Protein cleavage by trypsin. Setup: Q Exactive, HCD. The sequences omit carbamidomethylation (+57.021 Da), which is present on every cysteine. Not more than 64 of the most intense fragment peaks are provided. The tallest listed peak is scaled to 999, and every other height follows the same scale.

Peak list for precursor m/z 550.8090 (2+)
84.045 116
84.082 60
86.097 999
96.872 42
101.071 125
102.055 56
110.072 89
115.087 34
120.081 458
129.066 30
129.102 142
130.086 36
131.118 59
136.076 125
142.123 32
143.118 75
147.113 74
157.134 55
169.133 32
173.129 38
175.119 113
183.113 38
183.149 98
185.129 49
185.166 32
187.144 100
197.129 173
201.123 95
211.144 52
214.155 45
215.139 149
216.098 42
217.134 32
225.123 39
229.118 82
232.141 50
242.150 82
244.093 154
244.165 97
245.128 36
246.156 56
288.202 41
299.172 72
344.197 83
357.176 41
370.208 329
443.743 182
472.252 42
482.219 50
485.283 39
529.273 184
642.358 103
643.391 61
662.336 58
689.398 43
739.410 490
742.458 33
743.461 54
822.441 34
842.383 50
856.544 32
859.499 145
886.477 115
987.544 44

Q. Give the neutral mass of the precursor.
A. The calculation (m/z − 1.00728) × 2 returns 1099.603 Da.

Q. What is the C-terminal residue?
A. Arginine [R].

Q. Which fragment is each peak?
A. y1 (175.119); y2 (246.156); y4 (472.252); y5 (529.273); y6 (642.358); y7 (739.410); y7++ (370.208); y8 (886.477); y8++ (443.743); b2 (215.139); b2-H2O (197.129); b3-H2O (344.197); a2 (187.144); int. PI-CO (183.149); int. PI (211.144); int. FP-CO (217.134); int. FP (245.128); E-H2O immonium (84.045); L/I immonium (86.097); E immonium (102.055); F immonium (120.081)

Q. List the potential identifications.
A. ITFPIGPEAR - 99%

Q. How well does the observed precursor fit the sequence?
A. Since the calculated m/z is 550.8086, the error works out to +0.8 ppm.

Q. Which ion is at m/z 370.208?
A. That peak, m/z 370.208, is y7++: the last 7 residues (PIGPEAR), charge 2+.

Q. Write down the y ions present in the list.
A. y1, y2, y4, y5, y6, y7 and y8.

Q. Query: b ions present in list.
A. b2.